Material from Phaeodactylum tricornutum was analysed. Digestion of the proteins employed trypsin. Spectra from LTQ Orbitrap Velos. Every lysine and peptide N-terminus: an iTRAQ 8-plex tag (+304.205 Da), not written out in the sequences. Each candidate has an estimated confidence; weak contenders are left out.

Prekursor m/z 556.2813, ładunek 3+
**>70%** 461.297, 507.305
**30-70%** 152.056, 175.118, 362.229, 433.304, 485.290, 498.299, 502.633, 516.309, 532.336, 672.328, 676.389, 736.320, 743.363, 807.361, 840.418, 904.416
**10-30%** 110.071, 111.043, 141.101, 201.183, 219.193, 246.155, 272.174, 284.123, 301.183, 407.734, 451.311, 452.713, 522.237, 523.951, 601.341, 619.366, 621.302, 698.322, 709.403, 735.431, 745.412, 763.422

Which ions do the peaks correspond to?
* 175.118 = y1 +R
* 246.155 = y2 +A
* 522.237 = y4 +M[Oxidation]E
* 621.302 = y5 +V
* 736.320 = y6 +N[Deamidated]
* 807.361 = y7 +A
* 904.416 = y8 +P
* 452.713 = y8(2+)
* 362.229 = b1 +G
* 461.297 = b2 +V
* 532.336 = b3 +A
* 619.366 = b4 +S
* 676.389 = b5 +G
* 763.422 = b6 +S
* 672.328 = y6-CH4SO
* 743.363 = y7-CH4SO
* 840.418 = y8-CH4SO
* 745.412 = b6-H2O
* 433.304 = a2
* 735.431 = a6
* 284.123 = int(PAN[Deamidated])

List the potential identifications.
GVASGSPAN[Deamidated]VM[Oxidation]EAR
Confidence: 0.98
Could also be: nothing close